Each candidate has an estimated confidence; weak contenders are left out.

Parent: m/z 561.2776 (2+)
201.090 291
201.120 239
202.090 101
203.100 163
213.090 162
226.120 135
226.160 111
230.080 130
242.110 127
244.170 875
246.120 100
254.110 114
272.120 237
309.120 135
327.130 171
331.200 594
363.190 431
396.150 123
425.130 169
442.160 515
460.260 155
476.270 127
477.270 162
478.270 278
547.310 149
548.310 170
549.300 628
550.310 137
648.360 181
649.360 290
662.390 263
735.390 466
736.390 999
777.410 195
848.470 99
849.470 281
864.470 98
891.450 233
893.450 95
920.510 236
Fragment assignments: y2 = 244.170; y3 = 331.200; y4 = 478.270; y5 = 549.300; y6 = 662.390; y7 = 777.410; y8 = 891.450; y4-18 = 460.260; b2-18 = 213.090; b3-18 = 327.130; b4-18 = 442.160; a2 = 203.100; internal ND = 230.080
Plausible peptides:
1. ETNDLAFSPK (99%)
Mods: none
Elemental formula: C49H76N12O18
Mass error: +0.5 ppm
Share of listed intensity explained: 43%
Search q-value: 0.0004
Protein: 2-Hydroxyacid oxidase 1 (Hao1, B0BNF9)
Protein positions: 187-196
Measured neutral mass: 1120.541 Da
Peptide ends: one end was not made by the enzyme

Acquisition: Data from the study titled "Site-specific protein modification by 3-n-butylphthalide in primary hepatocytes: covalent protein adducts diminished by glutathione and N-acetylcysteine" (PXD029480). The material is from Rattus norvegicus. Digestion enzyme: trypsin. What were the spectra measured on? Q Exactive HF-X.